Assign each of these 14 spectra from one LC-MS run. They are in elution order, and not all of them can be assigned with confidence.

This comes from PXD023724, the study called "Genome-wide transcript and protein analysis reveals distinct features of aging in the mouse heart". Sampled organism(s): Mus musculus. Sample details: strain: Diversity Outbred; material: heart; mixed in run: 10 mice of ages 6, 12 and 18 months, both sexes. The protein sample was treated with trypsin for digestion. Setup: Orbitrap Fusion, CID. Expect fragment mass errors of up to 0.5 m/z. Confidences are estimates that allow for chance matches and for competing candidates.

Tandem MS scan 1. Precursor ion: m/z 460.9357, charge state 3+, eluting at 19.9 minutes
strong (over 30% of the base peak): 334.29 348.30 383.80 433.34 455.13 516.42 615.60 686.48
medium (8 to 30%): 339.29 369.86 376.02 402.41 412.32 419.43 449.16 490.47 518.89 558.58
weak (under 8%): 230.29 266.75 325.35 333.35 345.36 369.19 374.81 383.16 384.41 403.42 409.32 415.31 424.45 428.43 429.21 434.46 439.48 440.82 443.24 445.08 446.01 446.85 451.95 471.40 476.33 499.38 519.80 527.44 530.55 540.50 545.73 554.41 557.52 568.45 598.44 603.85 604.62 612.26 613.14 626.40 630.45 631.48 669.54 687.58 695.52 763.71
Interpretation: (+229.16)-IAGSHAVNGVAR - 0.99
Modified residues: a TMT 6/10/11-plex tag on the N-terminus
Theoretical neutral mass: 1379.7836 Da
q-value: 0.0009
Measured neutral mass: 1379.785 Da
Peptide ends: one end was not made by the enzyme
Matched peaks: {"b5-H2O^2": 339.29, "b5^2": 348.30, "b6^2": 383.80, "y4": 402.41, "y4 M+1": 403.42, "y8^2": 412.32, "b7^2": 433.34, "precursor-H2O^3": 455.13, "b3": 471.40, "b8^2": 490.47, "y5-NH3": 499.38, "y5": 516.42, "b9^2": 518.89, "b4-H2O": 540.50, "b4": 558.58, "b10^2": 568.45, "y6-NH3": 598.44, "y6": 615.60, "y7": 686.48, "y7 M+1": 687.58, "b5": 695.52}

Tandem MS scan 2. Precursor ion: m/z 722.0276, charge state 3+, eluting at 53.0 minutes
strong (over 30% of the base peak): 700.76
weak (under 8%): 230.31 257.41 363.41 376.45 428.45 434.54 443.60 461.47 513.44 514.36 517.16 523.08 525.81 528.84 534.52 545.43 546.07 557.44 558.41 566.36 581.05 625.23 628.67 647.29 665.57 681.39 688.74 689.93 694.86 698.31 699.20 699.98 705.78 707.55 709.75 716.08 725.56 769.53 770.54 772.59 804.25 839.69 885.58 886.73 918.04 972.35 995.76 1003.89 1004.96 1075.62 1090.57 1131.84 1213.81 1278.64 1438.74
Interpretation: (+229.16)-VVEPDM(+15.99)SAGFC(+57.02)PDHK(+229.16) selected as M+1 - 0.95
Modified residues: a TMT 6/10/11-plex tag on the N-terminus, oxidation on M6, carbamidomethylation on C11 and a TMT 6/10/11-plex tag on K15
Theoretical neutral mass: 2162.0542 Da
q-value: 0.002
Measured neutral mass: 2163.061 Da (M+1 peak)
Matched peaks: {"y4^2": 363.41, "b2": 428.45, "y2": 513.44, "y6^2": 517.16, "y7^2": 545.43, "b3": 557.44, "b9^2": 566.36, "y8^2": 581.05, "y3": 628.67, "b5": 769.53, "b5 M+1": 770.54, "y12^2": 804.25, "y5": 885.58, "y5 M+1": 886.73, "b9": 1131.84, "b10": 1278.64, "b11": 1438.74}

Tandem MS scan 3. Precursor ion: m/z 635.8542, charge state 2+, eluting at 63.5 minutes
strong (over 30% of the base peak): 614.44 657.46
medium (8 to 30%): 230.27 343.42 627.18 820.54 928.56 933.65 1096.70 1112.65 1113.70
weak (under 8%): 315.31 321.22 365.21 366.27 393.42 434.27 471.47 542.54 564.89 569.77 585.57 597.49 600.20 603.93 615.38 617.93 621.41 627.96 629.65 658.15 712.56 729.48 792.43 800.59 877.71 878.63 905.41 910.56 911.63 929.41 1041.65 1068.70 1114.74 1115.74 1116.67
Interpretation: (+229.16)-IQADYLYR - 0.99
Modified residues: a TMT 6/10/11-plex tag on the N-terminus
Theoretical neutral mass: 1269.6920 Da
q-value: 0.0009
Measured neutral mass: 1269.694 Da
Peptide ends: one end was not made by the enzyme
Matched peaks: {"a1": 315.31, "y2-NH3": 321.22, "b1": 343.42, "y3-NH3": 434.27, "b2": 471.47, "b3": 542.54, "y4": 614.44, "y4 M+1": 615.38, "precursor-H2O^2": 627.18, "b4": 657.46, "y5": 729.48, "y6": 800.59, "b5": 820.54, "y7-NH3": 911.63, "y7": 928.56, "y7 M+1": 929.41, "b6": 933.65, "b7": 1096.70}

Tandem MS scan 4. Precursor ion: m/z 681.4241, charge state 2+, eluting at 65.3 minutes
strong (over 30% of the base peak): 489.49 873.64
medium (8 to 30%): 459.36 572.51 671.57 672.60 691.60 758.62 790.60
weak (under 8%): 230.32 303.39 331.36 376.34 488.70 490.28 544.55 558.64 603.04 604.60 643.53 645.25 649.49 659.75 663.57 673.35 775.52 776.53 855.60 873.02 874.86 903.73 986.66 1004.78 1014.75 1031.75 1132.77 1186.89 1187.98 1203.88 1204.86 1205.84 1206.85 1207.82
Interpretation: (+229.16)-TQLVSN(+0.98)LK(+229.16) - 0.99
Modified residues: a TMT 6/10/11-plex tag on the N-terminus, deamidation on N6 and a TMT 6/10/11-plex tag on K8
Theoretical neutral mass: 1360.8332 Da
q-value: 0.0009
Measured neutral mass: 1360.834 Da
Matched peaks: {"a1": 303.39, "b1": 331.36, "y1": 376.34, "b2": 459.36, "y2": 489.49, "a3": 544.55, "b3": 572.51, "y3": 604.60, "a4": 643.53, "b4": 671.57, "precursor-H2O^2": 672.60, "y4": 691.60, "b5": 758.62, "y5": 790.60, "b6-H2O": 855.60, "b6": 873.64, "y6": 903.73, "b7": 986.66, "y7-NH3": 1014.75, "y7": 1031.75}

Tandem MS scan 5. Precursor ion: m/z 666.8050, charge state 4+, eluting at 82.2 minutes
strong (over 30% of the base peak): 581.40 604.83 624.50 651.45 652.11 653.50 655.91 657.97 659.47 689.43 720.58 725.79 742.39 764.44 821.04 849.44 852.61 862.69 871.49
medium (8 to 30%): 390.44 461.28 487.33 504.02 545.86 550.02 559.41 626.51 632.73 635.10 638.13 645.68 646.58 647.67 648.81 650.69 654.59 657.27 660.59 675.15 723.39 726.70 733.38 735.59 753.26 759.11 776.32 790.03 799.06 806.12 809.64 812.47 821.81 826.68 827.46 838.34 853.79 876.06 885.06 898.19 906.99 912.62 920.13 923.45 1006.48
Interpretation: (+229.16)-GEASDYATLDVTGGAYTTYASQR plus a calcium ion in place of two protons (+37.947 Da), site not determined - 0.90
Measured neutral mass: 2663.191 Da
Matched peaks: {"y3": 390.44, "y4": 461.28, "b3": 487.33, "y5": 624.50, "b5": 689.43, "y14^2": 764.44, "y15^2": 821.04, "y7": 826.68, "b6": 852.61, "b6 M+1": 853.79, "y16^2": 871.49, "y17^2": 906.99, "b16^2": 920.13, "b7": 923.45}

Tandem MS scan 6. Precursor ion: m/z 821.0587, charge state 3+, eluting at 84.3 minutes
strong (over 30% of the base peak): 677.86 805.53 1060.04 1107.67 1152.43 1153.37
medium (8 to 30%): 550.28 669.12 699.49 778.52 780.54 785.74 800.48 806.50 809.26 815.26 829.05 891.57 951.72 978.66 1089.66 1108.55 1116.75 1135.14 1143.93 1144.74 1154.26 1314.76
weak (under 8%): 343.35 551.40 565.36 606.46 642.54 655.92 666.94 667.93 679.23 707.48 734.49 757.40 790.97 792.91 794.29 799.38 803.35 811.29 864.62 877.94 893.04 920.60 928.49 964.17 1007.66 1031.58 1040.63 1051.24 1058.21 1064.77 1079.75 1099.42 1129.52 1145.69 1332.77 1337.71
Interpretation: (+229.16)-IGC(+57.02)FALSEPGNGSDAGAASTTAR, carrying a sodium ion in place of a proton (+21.982 Da) at an undetermined site - 0.90
Measured neutral mass: 2460.154 Da
Matched peaks: {"b1": 343.35, "y6": 606.46, "y15^2": 666.94, "b11^2": 699.49, "b4": 707.48, "y8": 734.49, "b5": 778.52, "y17^2": 785.74, "y9": 805.53, "y9 M+1": 806.50, "precursor-H2O^3": 815.26, "b14^2": 829.05, "b15^2": 864.62, "y19^2": 877.94, "b6": 891.57, "b16^2": 893.04, "y10": 920.60, "b17^2": 928.49, "y20^2": 951.72, "b18^2": 964.17, "b7": 978.66, "y21^2": 1031.58, "b20^2": 1058.21, "y22^2": 1060.04, "y12": 1064.77, "b8": 1129.52, "b22-H2O^2": 1135.14, "b22^2": 1143.93, "y15-H2O": 1314.76, "y15": 1332.77}

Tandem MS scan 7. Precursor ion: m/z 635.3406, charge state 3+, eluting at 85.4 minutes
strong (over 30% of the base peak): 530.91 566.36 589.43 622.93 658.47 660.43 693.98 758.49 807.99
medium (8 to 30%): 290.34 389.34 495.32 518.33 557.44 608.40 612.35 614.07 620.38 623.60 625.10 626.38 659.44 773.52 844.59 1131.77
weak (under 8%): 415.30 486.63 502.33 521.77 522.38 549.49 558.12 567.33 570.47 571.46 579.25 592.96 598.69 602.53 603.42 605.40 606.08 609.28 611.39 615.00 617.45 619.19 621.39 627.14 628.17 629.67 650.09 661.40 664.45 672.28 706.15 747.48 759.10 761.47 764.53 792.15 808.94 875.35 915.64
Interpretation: (+229.16)-FLEQQNAALAAEVN(+0.98)R - 0.98
Modified residues: a TMT 6/10/11-plex tag on the N-terminus and deamidation on N14
Theoretical neutral mass: 1903.0002 Da
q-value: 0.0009
Measured neutral mass: 1903.000 Da
Matched peaks: {"y2": 290.34, "y3": 389.34, "y4": 518.33, "b7^2": 530.91, "b8-H2O^2": 557.44, "b8^2": 566.36, "y5": 589.43, "b9-H2O^2": 614.07, "b9^2": 622.93, "b10^2": 658.47, "y6": 660.43, "y6 M+1": 661.40, "b11^2": 693.98, "b4": 747.48, "b12^2": 758.49, "y14^2": 764.53, "y7": 773.52, "b13^2": 807.99, "y8": 844.59, "y9": 915.64, "b8": 1131.77}

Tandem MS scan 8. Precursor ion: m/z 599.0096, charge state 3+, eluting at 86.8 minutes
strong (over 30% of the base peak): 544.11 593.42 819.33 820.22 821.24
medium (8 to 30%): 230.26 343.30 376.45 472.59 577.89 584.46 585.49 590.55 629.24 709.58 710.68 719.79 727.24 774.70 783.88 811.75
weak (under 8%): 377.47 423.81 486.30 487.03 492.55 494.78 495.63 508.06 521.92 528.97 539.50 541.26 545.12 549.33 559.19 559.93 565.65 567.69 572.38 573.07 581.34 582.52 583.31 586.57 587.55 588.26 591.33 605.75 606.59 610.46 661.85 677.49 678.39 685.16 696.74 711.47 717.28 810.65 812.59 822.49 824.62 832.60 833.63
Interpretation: (+229.16)-IIENLHDVAYK(+229.16) with a sodium ion in place of a proton (+21.982 Da); the site is not settled - 0.90
Measured neutral mass: 1794.007 Da
Matched peaks: {"b1": 343.30, "y1": 376.45, "y1 M+1": 377.47, "y5^2": 423.81, "y2": 539.50, "b7^2": 544.11, "b8-H2O^2": 584.46, "y3": 610.46, "b9^2": 629.24, "y4": 709.58, "y10^2": 727.24}

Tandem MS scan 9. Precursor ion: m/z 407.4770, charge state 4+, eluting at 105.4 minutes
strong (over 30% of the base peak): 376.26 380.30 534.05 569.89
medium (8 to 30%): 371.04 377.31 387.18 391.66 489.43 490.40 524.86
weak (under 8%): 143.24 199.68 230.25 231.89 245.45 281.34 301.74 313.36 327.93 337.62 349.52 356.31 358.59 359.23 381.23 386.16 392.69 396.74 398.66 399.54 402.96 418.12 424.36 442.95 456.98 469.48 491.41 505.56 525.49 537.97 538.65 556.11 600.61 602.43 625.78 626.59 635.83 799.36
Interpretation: (+229.16)-M(+15.99)IAEAIPELK(+229.16) and a calcium ion in place of two protons (+37.947 Da), position not fixed by the fragments - 0.90
Measured neutral mass: 1625.879 Da
Matched peaks: {"y1-NH3": 359.23, "y1": 376.26, "b5-H2O^2 or b5-NH3^2": 391.66, "b6^2": 456.98, "y2": 489.43, "b2": 490.40, "b2 M+1": 491.41, "b7^2": 505.56, "y7-H2O^2": 524.86, "y7^2": 534.05}

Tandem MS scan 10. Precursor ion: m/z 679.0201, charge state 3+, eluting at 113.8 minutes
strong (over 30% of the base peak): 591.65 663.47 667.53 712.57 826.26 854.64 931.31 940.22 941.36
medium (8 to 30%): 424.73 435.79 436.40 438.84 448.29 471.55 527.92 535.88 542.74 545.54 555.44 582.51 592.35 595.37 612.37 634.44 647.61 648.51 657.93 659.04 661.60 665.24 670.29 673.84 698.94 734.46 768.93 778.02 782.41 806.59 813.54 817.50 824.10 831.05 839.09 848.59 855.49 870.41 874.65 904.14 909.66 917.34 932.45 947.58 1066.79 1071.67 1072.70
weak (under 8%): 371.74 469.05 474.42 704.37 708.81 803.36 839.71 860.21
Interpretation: (+229.16)-ENFNNVPDLELNPIR with a sodium ion in place of a proton (+21.982 Da); the site is not settled - 0.40
Measured neutral mass: 2034.038 Da
Matched peaks: {"b6^2": 474.42, "b8^2": 591.65, "a3": 592.35, "y5": 612.37, "y12^2": 708.81, "b10^2": 712.57, "b4": 734.46, "b11^2": 768.93, "b12^2": 826.26, "y14^2": 839.09, "b5": 848.59, "y7": 854.64, "y7 M+1": 855.49, "b13^2": 874.65, "b14^2": 931.31, "b6": 947.58}

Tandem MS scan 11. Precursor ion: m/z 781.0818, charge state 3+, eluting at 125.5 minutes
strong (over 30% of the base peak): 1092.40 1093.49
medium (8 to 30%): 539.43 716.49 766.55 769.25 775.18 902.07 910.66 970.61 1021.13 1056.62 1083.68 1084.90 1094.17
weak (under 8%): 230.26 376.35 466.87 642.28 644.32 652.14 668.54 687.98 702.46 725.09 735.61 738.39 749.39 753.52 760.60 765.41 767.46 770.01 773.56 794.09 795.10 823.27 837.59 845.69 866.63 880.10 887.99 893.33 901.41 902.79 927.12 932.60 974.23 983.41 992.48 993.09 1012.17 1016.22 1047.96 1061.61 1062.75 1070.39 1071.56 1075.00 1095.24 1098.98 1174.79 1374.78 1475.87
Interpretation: (+229.16)-ATSYTITSLIENQEYK(+229.16) + a sodium ion in place of a proton (+21.982 Da) (site open) - 0.90
Measured neutral mass: 2340.224 Da
Matched peaks: {"y1": 376.35, "y2": 539.43, "y3": 668.54, "y9^2": 687.98, "b11^2": 716.49, "y10^2": 738.39, "b5": 753.52, "b12^2": 773.56, "precursor-H2O^3": 775.18, "y11^2": 795.10, "b13^2": 837.59, "y12^2": 845.69, "b6": 866.63, "b14^2": 902.07, "y5": 910.66, "y13^2": 927.12, "y14^2": 970.61, "y15-H2O^2": 1012.17, "y15^2": 1021.13, "y6": 1061.61, "y6 M+1": 1062.75, "y7": 1174.79, "y9": 1374.78, "y10": 1475.87}

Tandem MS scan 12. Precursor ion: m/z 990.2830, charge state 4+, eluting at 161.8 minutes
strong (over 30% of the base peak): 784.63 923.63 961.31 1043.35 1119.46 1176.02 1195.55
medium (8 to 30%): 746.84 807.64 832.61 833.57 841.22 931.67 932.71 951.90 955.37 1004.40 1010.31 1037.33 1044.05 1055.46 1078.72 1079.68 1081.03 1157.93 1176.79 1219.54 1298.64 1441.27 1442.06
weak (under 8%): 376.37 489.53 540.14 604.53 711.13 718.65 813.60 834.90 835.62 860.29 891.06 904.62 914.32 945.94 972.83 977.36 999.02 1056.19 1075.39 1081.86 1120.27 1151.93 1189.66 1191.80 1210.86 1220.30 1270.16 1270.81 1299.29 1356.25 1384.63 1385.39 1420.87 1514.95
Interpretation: (+229.16)-SFQHLLQTLN(+0.98)RPDSELQLSTGNGLFVNNDLK(+229.16) - 0.65; or (+229.16)-SFQHLLQ(+0.98)TLNRPDSELQLSTGNGLFVNNDLK(+229.16) - 0.05
Positional isomers that this scan does not fully resolve.
Measured neutral mass: 3957.103 Da
Matched peaks, assuming the first: {"y1": 376.37, "y2": 489.53, "y7^2": 540.14, "y3": 604.53, "y4": 718.65, "b17^3": 746.84, "b18^3": 784.63, "y5": 832.61, "b13^2": 891.06, "b23^3": 923.63, "y6": 931.67, "y6 M+1": 932.71, "b24^3": 961.31, "b15^2": 999.02, "b25^3": 1010.31, "b26^3": 1043.35, "b16^2": 1055.46, "y7": 1078.72, "y7 M+1": 1079.68, "b18^2": 1176.02, "y8": 1191.80, "y20^2": 1195.55, "b19-H2O^2": 1210.86, "b19^2": 1219.54, "b21^2": 1298.64}

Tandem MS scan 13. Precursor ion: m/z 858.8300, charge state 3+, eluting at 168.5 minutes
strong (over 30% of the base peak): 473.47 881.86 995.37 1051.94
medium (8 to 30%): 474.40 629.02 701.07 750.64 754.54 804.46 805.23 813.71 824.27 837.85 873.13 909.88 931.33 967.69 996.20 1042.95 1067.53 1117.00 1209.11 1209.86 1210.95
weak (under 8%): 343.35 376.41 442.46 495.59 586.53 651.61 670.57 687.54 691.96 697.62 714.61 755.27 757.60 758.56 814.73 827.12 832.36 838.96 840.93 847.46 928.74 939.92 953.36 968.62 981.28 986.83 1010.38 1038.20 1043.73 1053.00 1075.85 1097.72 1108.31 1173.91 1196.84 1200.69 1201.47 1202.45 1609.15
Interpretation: (+229.16)-LVNNSPLPQSVVFDVQIPK(+229.16) + a sodium ion in place of a proton (+21.982 Da) (site open) - 0.90
Measured neutral mass: 2573.468 Da
Matched peaks: {"b1": 343.35, "y1": 376.41, "b2": 442.46, "y2": 473.47, "y2 M+1": 474.40, "y3": 586.53, "b4": 670.57, "y10^2": 691.96, "y4-NH3": 697.62, "y4": 714.61, "b5": 757.60, "y5": 813.71, "y5 M+1": 814.73, "b14^2": 881.86, "y14^2": 909.88, "b15^2": 931.33, "y15^2": 953.36, "b7": 967.69, "b7 M+1": 968.62, "b16^2": 995.37, "y16^2": 1010.38, "b17-H2O^2": 1042.95, "b17^2": 1051.94, "y17^2": 1067.53, "y7": 1097.72, "y18^2": 1117.00, "y8": 1196.84}

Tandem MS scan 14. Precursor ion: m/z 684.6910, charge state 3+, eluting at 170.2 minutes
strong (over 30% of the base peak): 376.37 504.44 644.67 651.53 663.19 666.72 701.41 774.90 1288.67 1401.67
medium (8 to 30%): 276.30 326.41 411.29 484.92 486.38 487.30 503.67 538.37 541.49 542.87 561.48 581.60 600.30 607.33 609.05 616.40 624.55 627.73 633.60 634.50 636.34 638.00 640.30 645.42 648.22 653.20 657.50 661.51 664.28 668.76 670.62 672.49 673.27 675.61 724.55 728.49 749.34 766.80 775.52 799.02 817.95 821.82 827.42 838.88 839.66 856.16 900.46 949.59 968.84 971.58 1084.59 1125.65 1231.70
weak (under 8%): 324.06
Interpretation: YC(+57.02)YLQNEIFGLFQK(+229.16) - 0.90
Modified residues: carbamidomethylation on C2 and a TMT 6/10/11-plex tag on K14
Theoretical neutral mass: 2051.0389 Da
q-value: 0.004
Measured neutral mass: 2051.051 Da
Matched peaks: {"b2": 324.06, "y3^2": 326.41, "y1": 376.37, "y6^2": 484.92, "b7^2 or y2-H2O": 486.38, "b3": 487.30, "y2": 504.44, "y7^2": 541.49, "b8^2": 542.87, "b4": 600.30, "b9-H2O^2": 607.33, "b9^2": 616.40, "b10^2": 644.67, "y3": 651.53, "y9^2": 663.19, "b11^2": 701.41, "b5": 728.49, "b12^2": 774.90, "b7": 971.58, "b8": 1084.59, "b9": 1231.70, "b10": 1288.67, "b11": 1401.67}